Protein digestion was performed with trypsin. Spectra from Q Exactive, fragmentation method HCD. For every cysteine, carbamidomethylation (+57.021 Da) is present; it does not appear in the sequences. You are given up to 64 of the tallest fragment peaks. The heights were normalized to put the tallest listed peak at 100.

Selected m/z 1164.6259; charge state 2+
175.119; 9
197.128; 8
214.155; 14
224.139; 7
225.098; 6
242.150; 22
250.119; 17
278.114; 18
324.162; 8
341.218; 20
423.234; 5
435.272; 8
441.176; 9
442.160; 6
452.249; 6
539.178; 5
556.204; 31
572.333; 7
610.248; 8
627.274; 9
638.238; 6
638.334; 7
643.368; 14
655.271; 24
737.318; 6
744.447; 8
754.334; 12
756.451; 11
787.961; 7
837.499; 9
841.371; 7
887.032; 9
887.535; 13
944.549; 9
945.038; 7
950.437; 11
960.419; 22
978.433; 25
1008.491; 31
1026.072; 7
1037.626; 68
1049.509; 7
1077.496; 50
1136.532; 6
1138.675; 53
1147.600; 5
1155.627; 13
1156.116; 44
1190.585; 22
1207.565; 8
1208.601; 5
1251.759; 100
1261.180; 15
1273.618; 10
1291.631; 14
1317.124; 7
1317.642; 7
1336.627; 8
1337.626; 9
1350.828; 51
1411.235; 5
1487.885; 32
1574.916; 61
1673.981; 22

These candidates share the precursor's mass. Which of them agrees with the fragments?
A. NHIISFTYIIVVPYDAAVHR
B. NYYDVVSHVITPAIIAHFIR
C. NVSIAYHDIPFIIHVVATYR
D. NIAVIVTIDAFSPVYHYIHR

B
Counting the matched b and y ions gives 1 for A, 28 for B, 1 for C and 1 for D.

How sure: 99%
Peak labels:
175.119  y1
225.098  internal SH
250.119  a2
278.114  b2
423.234  internal VVSH
435.272  y3
441.176  b3
442.160  internal YYD
539.178  b4-NH3
556.204  b4
572.333  y4
627.274  a5
643.368  y5
655.271  b5
737.318  b6-NH3
744.447  y13++
754.334  b6
756.451  y6
787.961  y14++
837.499  y15++
841.371  b7
887.032  y16++
887.535  y16++ M+1
944.549  y17++
950.437  a8
960.419  b8-H2O
978.433  b8
1026.072  y18++
1037.626  y9
1049.509  a9
1077.496  b9
1138.675  y10
1155.627  p-H2O++
1156.116  p-NH3++
1190.585  b10
1251.759  y11
1273.618  b11-H2O
1291.631  b11
1350.828  y12
1487.885  y13
1574.916  y14
1673.981  y15